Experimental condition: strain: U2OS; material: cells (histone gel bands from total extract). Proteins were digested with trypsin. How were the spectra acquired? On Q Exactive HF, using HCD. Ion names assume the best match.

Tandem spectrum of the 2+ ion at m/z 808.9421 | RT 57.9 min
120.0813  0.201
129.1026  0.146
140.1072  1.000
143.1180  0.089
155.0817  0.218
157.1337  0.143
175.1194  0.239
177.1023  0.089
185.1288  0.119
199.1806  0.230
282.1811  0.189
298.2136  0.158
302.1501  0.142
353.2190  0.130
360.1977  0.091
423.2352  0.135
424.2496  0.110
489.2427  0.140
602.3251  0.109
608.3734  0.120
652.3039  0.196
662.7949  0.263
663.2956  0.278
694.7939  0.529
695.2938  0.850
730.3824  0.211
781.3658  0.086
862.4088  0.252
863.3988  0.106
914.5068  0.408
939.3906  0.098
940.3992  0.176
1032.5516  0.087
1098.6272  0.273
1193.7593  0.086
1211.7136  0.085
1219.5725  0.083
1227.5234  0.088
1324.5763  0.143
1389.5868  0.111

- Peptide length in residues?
  Length: 13 residues.

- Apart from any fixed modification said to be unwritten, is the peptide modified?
  Yes, list propionylation on K6 and propionylation on K7.

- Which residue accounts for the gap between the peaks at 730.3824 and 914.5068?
  They sit 184.1244 apart, and that matches lysine (K) with propionylation (residue mass 184.1212).

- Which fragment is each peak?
  120.0813 [imm(F)], 175.1194 [y1+], 177.1023 [a2+], 360.1977 [y3+], 489.2427 [y4+], 602.3251 [y5+], 730.3824 [y6+], 914.5068 [y7+], 1098.6272 [y8+], 1211.7136 [y9+]

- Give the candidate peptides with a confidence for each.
  #1 GFSNLK(prop)K(prop)QIENAR [high]

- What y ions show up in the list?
  y1, y3, y4, y5, y6, y7, y8 and y9.

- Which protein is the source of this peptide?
  C-1-tetrahydrofolate synthase, cytoplasmic (MTHFD1, P11586), residues 734 to 746.

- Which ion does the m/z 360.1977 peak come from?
  m/z 360.1977 is assigned as y3+, that is, the last 3 residues (NAR), charge 1+.

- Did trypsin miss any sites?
  There are none.